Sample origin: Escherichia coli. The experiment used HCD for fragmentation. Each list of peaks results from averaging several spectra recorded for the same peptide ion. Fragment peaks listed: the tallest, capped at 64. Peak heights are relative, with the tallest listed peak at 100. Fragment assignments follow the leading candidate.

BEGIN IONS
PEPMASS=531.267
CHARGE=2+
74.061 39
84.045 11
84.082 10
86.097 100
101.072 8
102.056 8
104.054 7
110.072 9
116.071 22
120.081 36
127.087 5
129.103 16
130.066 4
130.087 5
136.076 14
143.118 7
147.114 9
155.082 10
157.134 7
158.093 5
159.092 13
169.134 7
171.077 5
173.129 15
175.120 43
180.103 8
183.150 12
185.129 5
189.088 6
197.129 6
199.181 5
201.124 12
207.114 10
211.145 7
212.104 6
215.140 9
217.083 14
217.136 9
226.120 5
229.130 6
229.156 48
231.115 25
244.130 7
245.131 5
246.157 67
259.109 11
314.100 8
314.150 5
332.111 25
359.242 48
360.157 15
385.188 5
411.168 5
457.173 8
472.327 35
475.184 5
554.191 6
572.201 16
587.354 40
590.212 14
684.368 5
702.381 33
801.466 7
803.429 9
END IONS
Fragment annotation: 74.061 T immonium | 84.045 a1 | 86.097 L/I immonium | 120.081 F immonium | 157.134 int IA-CO | 158.093 y1-NH3 | 175.120 y1 | 185.129 int IA | 189.088 int TD-CO | 217.083 int TD | 229.130 y2-NH3 | 231.115 a2 | 246.157 y2 | 259.109 b2 | 314.100 int TDD-H2O | 332.111 int TDD | 359.242 y3 | 360.157 b3 | 457.173 b4-H2O | 472.327 y4 | 475.184 b4 | 572.201 b5-H2O | 587.354 y5 | 590.212 b5 | 684.368 y6-H2O | 702.381 y6 | 803.429 y7
Plausible peptides: {"Q(pyro)FTDDLIAR": 0.99}
PTMs: cyclisation to pyroglutamate on Q1; Intensity explained: 65%; Bonds covered: 7 of 8; Source protein: L-serine dehydratase 2 (sdaB, P30744); Location: 28-36; Protein's organism: Escherichia coli; Residues whose order the peaks leave open: Q1-F2